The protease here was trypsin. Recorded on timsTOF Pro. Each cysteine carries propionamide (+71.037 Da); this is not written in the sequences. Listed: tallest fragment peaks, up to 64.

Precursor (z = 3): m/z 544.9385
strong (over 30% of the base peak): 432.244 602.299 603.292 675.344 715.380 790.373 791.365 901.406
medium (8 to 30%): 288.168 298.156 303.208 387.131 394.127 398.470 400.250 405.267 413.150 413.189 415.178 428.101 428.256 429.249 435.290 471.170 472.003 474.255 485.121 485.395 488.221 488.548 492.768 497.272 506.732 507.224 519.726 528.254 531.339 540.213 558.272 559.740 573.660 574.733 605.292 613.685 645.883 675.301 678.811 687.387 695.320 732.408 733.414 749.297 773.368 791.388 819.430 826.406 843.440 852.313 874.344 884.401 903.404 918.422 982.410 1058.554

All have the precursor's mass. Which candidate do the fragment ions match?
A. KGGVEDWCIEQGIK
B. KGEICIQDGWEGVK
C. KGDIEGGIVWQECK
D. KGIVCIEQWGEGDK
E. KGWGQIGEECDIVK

Best fit: B

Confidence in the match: firm
Peak labels:
ion	m/z
y(3)	303.208
b(4)	428.256
y(4)	432.244
b(5)	602.299
y(10) 2+	603.292
y(6)	675.344
a(6)	687.387
b(6)	715.380
y(7)	790.373
b(7)-NH3	826.406
b(7)	843.440
y(8)-NH3	901.406
y(8)	918.422